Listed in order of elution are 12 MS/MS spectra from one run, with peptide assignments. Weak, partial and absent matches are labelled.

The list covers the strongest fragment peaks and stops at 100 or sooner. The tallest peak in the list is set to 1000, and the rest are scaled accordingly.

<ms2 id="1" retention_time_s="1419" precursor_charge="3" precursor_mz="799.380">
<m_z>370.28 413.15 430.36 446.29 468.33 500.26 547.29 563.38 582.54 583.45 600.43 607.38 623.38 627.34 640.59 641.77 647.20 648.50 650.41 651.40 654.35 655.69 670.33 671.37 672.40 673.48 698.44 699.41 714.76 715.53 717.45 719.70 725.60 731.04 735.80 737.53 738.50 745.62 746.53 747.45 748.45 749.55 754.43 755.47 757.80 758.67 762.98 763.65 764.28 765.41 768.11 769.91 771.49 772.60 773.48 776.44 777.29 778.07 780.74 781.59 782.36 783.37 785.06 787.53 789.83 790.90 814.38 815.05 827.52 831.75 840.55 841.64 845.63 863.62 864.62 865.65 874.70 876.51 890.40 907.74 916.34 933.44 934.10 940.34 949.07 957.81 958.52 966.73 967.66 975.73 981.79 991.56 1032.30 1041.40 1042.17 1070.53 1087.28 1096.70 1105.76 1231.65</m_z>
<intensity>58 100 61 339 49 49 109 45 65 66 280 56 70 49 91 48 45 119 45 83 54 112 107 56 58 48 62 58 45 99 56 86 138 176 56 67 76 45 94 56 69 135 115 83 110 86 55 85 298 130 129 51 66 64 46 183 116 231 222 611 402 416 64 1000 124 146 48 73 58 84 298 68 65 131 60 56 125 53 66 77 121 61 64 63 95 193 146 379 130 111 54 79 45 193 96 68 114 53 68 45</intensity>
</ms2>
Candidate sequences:
1) SVQTN[Deamidated]SVQNQGSSSQNTTTPTTK: 40%
2) SVQTNSVQNQ[Deamidated]GSSSQNTTTPTTK: 25%
3) SVQTNSVQ[Deamidated]NQGSSSQNTTTPTTK: 10%
4) SVQ[Deamidated]TNSVQNQGSSSQNTTTPTTK: 5%
Peak assignments (first sequence): 446.29 y4, 547.29 y5, 648.50 y6, 749.55 y7, 863.62 y8, 583.45 y11 2+, 655.69 y13 2+, 719.70 y14 2+, 776.44 y15 2+, 840.55 y16 2+, 1105.76 y21 2+, 717.45 b7, 1231.65 b12, 600.43 b6-H2O, 827.52 b8-H2O, 864.62 y8 isotope

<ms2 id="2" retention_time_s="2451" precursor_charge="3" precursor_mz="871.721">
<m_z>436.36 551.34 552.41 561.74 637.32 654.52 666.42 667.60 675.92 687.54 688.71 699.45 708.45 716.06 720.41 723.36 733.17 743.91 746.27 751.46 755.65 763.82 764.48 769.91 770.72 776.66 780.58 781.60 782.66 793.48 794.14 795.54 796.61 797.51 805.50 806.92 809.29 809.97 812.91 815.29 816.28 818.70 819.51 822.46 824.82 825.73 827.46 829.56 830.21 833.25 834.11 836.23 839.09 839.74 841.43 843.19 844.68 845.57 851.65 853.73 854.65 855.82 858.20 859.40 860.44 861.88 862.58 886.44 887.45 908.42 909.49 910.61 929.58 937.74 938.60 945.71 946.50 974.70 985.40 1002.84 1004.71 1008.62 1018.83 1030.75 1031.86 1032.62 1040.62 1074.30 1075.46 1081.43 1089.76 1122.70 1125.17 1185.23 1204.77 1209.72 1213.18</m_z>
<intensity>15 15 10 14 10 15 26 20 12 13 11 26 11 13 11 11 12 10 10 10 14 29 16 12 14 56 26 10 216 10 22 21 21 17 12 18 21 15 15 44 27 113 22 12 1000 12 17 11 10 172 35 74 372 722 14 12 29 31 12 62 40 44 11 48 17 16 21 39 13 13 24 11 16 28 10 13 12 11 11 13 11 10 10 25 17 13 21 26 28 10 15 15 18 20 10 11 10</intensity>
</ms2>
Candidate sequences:
1) TS[Phospho]PTSGEGTRPGGIIHVYGDDSSDK: 70%
2) T[Phospho]SPTSGEGTRPGGIIHVYGDDSSDK: 15%
3) TSPTS[Phospho]GEGTRPGGIIHVYGDDSSDK: 5%
4) TSPT[Phospho]SGEGTRPGGIIHVYGDDSSDK: 5%
Peak assignments (first sequence): 886.44 y8, 780.58 y15 2+, 1030.75 y20 2+, 1074.30 y21 2+, 782.66 y23 3+, 1040.62 b21-H3PO4 2+, 1185.23 b24-H3PO4 2+, 839.09 precursor-H3PO4 3+, 887.45 y8 isotope

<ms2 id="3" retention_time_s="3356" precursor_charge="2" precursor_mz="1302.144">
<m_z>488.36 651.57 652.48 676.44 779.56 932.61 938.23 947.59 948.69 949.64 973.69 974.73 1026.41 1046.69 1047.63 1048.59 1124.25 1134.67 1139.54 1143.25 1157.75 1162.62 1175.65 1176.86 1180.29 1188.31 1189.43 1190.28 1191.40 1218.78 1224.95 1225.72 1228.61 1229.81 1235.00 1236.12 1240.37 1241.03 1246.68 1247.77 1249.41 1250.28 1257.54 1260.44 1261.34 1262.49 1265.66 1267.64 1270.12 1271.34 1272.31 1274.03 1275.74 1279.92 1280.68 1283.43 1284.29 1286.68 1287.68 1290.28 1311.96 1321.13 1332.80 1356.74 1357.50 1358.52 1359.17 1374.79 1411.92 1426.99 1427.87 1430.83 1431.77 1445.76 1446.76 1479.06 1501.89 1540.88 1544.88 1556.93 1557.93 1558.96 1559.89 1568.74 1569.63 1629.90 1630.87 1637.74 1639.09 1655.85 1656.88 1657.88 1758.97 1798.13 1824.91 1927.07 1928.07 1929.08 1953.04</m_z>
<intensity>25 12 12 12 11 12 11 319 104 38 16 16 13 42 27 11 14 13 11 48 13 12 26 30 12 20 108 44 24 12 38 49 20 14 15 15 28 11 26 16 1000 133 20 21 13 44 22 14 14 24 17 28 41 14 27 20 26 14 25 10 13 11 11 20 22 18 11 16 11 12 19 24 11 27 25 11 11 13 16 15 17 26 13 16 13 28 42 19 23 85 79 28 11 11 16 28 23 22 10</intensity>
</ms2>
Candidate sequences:
1) GPAPAGGPAPAEALAQAEVPAQYPSER isolated at M+1: 65%
2) GPAPAGGPAPAEALAQ[Deamidated]AEVPAQYPSER: 30%
Peak assignments (first sequence): 488.36 y4, 947.59 y8, 1046.69 y9, 1175.65 y10, 1246.68 y11, 1445.76 y13, 1558.96 y14, 1629.90 y15, 1927.07 y18, 1189.43 y24 2+, 1655.85 b19, 948.69 y8 isotope, 1047.63 y9 isotope, 1247.77 y11 isotope, 1446.76 y13 isotope, 1559.89 y14 isotope, 1656.88 b19 isotope, 1928.07 y18 isotope

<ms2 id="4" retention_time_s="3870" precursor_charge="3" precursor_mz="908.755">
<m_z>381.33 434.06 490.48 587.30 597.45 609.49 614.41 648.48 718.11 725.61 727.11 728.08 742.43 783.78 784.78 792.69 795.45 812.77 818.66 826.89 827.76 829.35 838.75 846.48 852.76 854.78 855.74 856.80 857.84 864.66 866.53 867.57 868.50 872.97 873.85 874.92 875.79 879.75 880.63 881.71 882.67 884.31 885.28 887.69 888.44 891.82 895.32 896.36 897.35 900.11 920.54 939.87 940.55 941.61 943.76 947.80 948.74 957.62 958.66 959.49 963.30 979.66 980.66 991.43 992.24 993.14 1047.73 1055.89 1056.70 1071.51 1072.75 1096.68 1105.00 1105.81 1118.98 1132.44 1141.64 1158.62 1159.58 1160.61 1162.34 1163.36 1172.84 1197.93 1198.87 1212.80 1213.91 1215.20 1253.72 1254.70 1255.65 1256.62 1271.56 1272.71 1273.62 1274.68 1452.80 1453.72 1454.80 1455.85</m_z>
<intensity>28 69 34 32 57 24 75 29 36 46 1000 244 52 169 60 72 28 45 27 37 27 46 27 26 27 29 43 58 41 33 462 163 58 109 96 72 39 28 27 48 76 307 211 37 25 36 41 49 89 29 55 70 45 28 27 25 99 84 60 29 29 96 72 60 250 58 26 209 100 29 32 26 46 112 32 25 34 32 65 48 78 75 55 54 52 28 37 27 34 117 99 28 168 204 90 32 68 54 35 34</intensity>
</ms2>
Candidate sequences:
1) SEIANVQSGAN[Deamidated]SLPC[Carbamidomethyl]SELPC[Carbamidomethyl]DLSFK: 55%
2) SEIANVQSGANSLPC[Carbamidomethyl]SELPC[Carbamidomethyl]DLSFK isolated at M+1: 10%
Peak assignments (first sequence): 381.33 y3, 609.49 y5, 866.53 y7, 979.66 y8, 1452.80 y12, 727.11 y12 2+, 783.78 y13 2+, 884.31 y15 2+, 948.74 y17 2+, 992.24 y18 2+, 1055.89 y19 2+, 1105.81 y20 2+, 614.41 b6, 742.43 b7, 957.62 b10, 1072.75 b11, 1159.58 b12, 1272.71 b13, 1254.70 y23 2+ or b13-H2O, 867.57 y7 isotope, 958.66 b10 isotope, 980.66 y8 isotope, 1160.61 b12 isotope, 1273.62 b13 isotope, 1453.72 y12 isotope

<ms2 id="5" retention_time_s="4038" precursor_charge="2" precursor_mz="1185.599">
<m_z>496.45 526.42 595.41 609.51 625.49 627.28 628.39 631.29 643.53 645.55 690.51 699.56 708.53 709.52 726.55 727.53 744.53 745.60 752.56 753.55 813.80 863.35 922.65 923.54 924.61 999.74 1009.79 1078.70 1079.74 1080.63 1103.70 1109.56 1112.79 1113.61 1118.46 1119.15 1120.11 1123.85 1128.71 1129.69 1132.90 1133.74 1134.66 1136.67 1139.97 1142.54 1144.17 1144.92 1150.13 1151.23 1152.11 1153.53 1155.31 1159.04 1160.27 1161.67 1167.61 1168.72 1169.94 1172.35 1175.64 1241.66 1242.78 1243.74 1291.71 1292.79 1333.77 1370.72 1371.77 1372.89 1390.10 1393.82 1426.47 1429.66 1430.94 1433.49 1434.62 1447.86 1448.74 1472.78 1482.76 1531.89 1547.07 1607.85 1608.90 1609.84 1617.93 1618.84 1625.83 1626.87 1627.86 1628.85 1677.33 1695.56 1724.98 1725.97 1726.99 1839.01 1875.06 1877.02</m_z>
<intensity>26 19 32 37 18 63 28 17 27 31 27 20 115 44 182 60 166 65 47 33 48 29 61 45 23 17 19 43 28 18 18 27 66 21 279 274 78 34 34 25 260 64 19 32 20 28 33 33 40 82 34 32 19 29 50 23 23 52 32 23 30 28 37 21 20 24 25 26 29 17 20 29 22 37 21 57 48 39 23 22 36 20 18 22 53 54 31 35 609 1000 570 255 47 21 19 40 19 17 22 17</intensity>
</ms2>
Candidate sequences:
1) TTLTDLVPGTEYGVGISAVM[Oxidation]N[Deamidated]SK: 80%
2) TTLTDLVPGTEYGVGISAVM[Oxidation]NSK isolated at M+1: 5%
Peak assignments (first sequence): 595.41 y5, 1371.77 y13, 1472.78 y14, 1626.87 y16, 1725.97 y17, 744.53 b7, 1128.71 b11, 1291.71 b12, 1447.86 b14, 1617.93 b16, 1875.06 b19, 1608.90 y16-H2O, 627.28 b6-H2O, 726.55 b7-H2O, 1429.66 b14-H2O, 628.39 b6-H2O isotope, 727.53 b7-H2O isotope, 745.60 b7 isotope, 1129.69 b11 isotope, 1372.89 y13 isotope, 1448.74 b14 isotope, 1618.84 b16 isotope, 1627.86 y16 isotope, 1726.99 y17 isotope

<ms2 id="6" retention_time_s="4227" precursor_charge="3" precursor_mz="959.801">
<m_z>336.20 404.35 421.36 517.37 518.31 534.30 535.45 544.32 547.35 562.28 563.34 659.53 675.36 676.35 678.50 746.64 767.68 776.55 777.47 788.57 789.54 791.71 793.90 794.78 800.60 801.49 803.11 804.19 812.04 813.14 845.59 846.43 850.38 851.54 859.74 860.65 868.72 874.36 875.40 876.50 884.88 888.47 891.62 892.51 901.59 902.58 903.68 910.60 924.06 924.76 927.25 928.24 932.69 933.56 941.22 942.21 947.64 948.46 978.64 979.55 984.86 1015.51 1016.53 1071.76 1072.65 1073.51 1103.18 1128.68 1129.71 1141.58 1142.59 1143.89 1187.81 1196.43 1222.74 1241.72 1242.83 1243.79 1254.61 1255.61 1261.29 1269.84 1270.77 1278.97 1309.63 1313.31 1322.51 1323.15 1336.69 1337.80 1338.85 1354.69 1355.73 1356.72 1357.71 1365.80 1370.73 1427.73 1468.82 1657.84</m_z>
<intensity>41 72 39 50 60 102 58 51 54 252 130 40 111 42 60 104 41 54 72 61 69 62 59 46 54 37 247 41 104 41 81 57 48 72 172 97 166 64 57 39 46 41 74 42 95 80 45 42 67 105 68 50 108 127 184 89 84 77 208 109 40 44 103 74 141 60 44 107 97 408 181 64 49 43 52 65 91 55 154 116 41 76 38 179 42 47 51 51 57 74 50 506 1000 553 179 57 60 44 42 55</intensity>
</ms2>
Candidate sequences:
1) KETISLQMEEFNTAIYSNDDLLSSK isolated at M+1: 50%
2) KETISLQMEEFNTAIYSN[Deamidated]DDLLSSK: 30%
3) KETISLQMEEFN[Deamidated]TAIYSNDDLLSSK: 10%
Peak assignments (first sequence): 547.35 y5, 777.47 y7, 891.62 y8, 978.64 y9, 1141.58 y10, 1254.61 y11, 1103.18 y19 2+, 800.60 b7, 1336.69 b11, 776.55 b13 2+, 812.04 b14 2+, 868.72 b15 2+, 1278.97 b22 2+, 803.11 b14-H2O 2+, 859.74 b15-H2O 2+, 941.22 b16-H2O 2+, 892.51 y8 isotope, 979.55 y9 isotope, 1142.59 y10 isotope, 1255.61 y11 isotope

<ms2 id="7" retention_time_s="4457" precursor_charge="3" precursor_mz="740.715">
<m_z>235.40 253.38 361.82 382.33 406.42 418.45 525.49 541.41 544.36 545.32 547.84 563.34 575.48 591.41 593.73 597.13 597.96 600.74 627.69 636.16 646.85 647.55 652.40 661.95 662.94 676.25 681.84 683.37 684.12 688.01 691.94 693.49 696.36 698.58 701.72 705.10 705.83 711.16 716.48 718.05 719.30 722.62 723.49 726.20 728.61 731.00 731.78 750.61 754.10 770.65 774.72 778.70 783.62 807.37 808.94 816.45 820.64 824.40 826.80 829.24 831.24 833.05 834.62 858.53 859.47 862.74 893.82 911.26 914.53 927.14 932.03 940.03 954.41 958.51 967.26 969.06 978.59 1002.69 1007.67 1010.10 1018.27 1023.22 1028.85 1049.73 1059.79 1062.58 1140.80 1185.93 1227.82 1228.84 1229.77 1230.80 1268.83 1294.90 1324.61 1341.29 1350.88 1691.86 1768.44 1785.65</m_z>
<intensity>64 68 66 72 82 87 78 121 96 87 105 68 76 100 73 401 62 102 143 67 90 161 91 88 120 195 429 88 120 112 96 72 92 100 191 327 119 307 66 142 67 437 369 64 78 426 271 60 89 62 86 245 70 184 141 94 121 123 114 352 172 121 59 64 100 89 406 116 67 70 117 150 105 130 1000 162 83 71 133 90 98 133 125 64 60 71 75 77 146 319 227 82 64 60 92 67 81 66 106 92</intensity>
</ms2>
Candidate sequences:
1) TGQFETFDLMTLHPIEIAR isolated at M+1: 99%
Peak assignments: 698.58 y6, 418.45 y7 2+, 1049.73 y9, 525.49 y9 2+, 647.55 y11 2+, 705.10 y12 2+, 778.70 y13 2+, 829.24 y14 2+, 893.82 y15 2+, 967.26 y16 2+, 688.01 y17 3+, 1059.79 y18 2+, 563.34 b5, 1023.22 b18 2+, 681.84 y17-H2O 3+, 684.12 b12-H2O 2+, 978.59 b17-H2O 2+

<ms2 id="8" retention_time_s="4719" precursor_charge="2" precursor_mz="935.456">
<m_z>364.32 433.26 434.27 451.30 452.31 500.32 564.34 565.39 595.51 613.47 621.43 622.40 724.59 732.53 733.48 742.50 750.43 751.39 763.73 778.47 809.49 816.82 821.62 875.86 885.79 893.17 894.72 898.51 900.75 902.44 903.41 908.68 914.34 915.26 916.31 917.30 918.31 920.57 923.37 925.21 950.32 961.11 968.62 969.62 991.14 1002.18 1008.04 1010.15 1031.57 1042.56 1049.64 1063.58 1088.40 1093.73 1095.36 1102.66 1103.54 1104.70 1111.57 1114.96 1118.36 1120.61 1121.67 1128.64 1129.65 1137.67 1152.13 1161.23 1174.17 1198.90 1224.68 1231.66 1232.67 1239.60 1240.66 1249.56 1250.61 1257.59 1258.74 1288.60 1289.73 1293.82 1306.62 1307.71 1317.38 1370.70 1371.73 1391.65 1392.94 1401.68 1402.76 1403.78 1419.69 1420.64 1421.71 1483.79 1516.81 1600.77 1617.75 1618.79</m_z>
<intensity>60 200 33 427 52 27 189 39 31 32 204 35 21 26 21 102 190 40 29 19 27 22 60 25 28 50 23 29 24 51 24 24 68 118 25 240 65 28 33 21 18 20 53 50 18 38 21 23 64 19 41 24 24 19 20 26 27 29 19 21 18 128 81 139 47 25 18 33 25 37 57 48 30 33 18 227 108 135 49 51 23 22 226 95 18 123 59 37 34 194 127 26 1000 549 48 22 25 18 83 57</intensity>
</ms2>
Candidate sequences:
1) GDTLLLEC[Carbamidomethyl]FAEGLPTPH: 99%
Peak assignments: 451.30 y4, 564.34 y5, 621.43 y6, 750.43 y7, 968.62 y9, 1128.64 y10, 1257.59 y11, 1370.70 y12, 1483.79 y13, 500.32 b5, 613.47 b6, 742.50 b7, 902.44 b8, 1049.64 b9, 1120.61 b10, 1249.56 b11, 1306.62 b12, 1419.69 b13, 1516.81 b14, 1617.75 b15, 433.26 y4-H2O, 1239.60 y11-H2O, 595.51 b6-H2O, 1031.57 b9-H2O, 1102.66 b10-H2O, 1231.66 b11-H2O, 1288.60 b12-H2O, 1401.68 b13-H2O, 452.31 y4 isotope, 565.39 y5 isotope, 622.40 y6 isotope, 751.39 y7 isotope, 903.41 b8 isotope, 1121.67 b10 isotope, 1129.65 y10 isotope, 1232.67 b11-H2O isotope, 1240.66 y11-H2O isotope, 1250.61 b11 isotope, 1258.74 y11 isotope, 1289.73 b12-H2O isotope, 1307.71 b12 isotope, 1371.73 y12 isotope, 1402.76 b13-H2O isotope, 1420.64 b13 isotope, 1618.79 b15 isotope

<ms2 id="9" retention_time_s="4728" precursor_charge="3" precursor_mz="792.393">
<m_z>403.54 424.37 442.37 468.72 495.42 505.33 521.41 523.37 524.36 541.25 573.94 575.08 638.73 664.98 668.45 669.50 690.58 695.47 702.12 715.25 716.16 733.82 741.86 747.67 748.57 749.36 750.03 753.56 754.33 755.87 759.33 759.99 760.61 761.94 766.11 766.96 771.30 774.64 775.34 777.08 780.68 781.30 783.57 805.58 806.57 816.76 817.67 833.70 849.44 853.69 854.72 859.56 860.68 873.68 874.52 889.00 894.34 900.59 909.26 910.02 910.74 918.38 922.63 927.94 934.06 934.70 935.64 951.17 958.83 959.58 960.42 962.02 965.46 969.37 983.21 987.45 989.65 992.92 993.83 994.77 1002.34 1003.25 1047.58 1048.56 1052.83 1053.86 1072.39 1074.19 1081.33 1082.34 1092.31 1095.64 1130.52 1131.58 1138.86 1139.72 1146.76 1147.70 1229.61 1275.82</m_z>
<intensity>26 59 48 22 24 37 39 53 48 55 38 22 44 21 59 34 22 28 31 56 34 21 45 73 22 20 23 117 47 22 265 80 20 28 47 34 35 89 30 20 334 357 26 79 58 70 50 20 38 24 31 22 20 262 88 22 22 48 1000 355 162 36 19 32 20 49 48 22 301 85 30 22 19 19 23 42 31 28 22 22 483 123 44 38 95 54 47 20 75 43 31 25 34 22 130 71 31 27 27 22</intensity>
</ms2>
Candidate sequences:
1) VN[Deamidated]GTSVANDGALEVLEHFQAFR: 40%
2) VNGTSVAN[Deamidated]DGALEVLEHFQAFR: 20%
Peak assignments (first sequence): 521.41 y4, 1047.58 y8, 1146.76 y9, 873.68 y15 2+, 909.26 y16 2+, 958.83 y17 2+, 1002.34 y18 2+, 1052.83 y19 2+, 1138.86 y21 2+, 987.45 b11, 1229.61 b13, 753.56 y21-H2O 3+, 759.33 y13 2+ or y21 3+, 1147.70 y9 isotope

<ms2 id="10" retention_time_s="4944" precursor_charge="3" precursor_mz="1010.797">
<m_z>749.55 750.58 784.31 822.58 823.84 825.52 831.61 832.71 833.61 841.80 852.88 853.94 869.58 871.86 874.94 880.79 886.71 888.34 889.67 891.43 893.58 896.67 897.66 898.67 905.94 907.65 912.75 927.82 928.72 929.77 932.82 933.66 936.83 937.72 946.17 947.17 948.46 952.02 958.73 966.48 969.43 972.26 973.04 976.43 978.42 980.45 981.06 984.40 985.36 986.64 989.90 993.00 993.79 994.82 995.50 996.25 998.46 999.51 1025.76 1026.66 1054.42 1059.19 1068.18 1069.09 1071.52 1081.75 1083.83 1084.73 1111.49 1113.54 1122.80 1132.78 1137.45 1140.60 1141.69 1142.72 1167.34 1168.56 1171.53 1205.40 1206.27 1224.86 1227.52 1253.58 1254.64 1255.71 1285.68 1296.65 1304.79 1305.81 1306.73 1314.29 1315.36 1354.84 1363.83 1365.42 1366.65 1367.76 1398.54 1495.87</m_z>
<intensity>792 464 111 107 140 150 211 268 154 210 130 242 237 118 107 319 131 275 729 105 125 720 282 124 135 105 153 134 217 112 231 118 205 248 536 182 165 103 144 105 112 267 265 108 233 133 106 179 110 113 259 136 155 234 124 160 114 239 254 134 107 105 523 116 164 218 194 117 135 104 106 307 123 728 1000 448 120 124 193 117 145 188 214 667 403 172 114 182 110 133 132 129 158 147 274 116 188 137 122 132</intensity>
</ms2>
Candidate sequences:
1) M[Oxidation]KESETFSDSS[Phospho]PIEIIDEFPTFVSAK: 80%
2) M[Oxidation]KESETFSDS[Phospho]SPIEIIDEFPTFVSAK: 15%
Peak assignments (first sequence): 749.55 y7, 896.67 y8, 1025.76 y9, 1140.60 y10, 1253.58 y11, 1495.87 y13, 1081.75 y19 2+, 869.58 b7, 1071.52 b9, 889.67 b15 2+, 946.17 b16 2+, 1068.18 b18 2+, 1141.69 b19 2+, 1363.83 b23 2+, 1132.78 b19-H2O 2+, 750.58 y7 isotope, 897.66 y8 isotope, 1026.66 y9 isotope, 1254.64 y11 isotope

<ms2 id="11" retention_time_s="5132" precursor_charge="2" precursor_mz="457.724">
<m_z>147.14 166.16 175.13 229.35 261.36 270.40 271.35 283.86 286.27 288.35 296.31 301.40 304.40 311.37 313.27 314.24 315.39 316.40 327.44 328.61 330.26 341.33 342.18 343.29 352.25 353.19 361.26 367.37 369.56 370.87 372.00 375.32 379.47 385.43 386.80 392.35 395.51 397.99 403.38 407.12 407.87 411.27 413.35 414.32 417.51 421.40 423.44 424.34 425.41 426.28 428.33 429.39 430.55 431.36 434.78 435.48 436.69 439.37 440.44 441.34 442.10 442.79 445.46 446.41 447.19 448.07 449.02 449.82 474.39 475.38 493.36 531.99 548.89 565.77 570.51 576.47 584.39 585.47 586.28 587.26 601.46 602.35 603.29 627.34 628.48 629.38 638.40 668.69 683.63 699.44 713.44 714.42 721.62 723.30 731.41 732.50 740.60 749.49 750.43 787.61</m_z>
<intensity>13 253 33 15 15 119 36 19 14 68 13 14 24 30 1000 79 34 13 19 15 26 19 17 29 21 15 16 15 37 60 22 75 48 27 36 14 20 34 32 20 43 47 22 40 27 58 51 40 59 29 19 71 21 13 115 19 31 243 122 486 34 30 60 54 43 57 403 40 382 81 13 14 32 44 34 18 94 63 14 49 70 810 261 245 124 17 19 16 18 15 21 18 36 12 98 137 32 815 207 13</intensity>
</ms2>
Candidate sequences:
1) SSIWQFF: 98%
Peak assignments: 166.16 y1, 313.27 y2, 441.34 y3, 627.34 y4, 175.13 b2, 288.35 b3, 474.39 b4, 602.35 b5, 749.49 b6, 270.40 b3-H2O, 584.39 b5-H2O, 731.41 b6-H2O, 732.50 b6-NH3, 449.02 precursor-H2O 2+, 475.38 b4 isotope, 603.29 b5 isotope, 628.48 y4 isotope, 750.43 b6 isotope

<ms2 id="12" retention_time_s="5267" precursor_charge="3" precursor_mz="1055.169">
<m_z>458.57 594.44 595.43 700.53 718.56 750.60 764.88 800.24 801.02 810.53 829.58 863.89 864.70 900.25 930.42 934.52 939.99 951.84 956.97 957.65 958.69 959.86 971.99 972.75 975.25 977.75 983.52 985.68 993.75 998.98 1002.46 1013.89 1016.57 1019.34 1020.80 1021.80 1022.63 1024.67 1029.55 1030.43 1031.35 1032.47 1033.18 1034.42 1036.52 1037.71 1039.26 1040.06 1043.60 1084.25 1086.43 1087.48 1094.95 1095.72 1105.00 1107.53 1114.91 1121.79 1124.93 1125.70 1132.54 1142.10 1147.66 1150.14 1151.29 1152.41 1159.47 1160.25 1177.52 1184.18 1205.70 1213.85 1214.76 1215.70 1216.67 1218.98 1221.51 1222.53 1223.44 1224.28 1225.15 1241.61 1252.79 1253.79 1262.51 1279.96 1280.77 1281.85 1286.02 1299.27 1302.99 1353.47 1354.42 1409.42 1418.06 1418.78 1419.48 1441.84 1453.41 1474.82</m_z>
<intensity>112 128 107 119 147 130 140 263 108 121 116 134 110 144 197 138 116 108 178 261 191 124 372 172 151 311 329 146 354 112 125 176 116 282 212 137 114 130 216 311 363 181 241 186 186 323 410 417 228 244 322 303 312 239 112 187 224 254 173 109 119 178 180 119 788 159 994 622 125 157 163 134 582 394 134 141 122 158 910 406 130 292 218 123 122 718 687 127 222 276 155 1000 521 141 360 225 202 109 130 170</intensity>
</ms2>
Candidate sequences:
1) TNLEFLQEQ[Deamidated]FNSIAAHVLHC[Carbamidomethyl]TDSGFGAR: 40%
2) TNLEFLQEQFN[Deamidated]SIAAHVLHC[Carbamidomethyl]TDSGFGAR: 5%
Peak assignments (first sequence): 594.44 y6, 1107.53 y10, 900.25 y17 2+, 956.97 y18 2+, 1030.43 y19 2+, 1094.95 y20 2+, 1159.47 y21 2+, 1223.44 y22 2+, 1279.96 y23 2+, 1353.47 y24 2+, 1418.06 y25 2+, 1474.82 y26 2+, 983.52 y26 3+, 1177.52 b20 2+

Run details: Sample origin: Mus musculus. Part of a tissue atlas of mouse protein expression and phosphorylation across nine tissues. These runs hold brain protein expression profiled by GeLC-MS, with 12 gel slices, and testis phosphoproteome profiled by SCX fractionation and IMAC enrichment, with 12 fractions each injected twice. Sample conditions: run type: fraction series; material: brain; extract: whole proteome, in-gel tryptic digest; fraction: 3. Cleaved with trypsin. Precursors were fragmented using CID; instrument: LTQ Orbitrap. Low-resolution MS/MS; allow 0.5 m/z on fragment masses.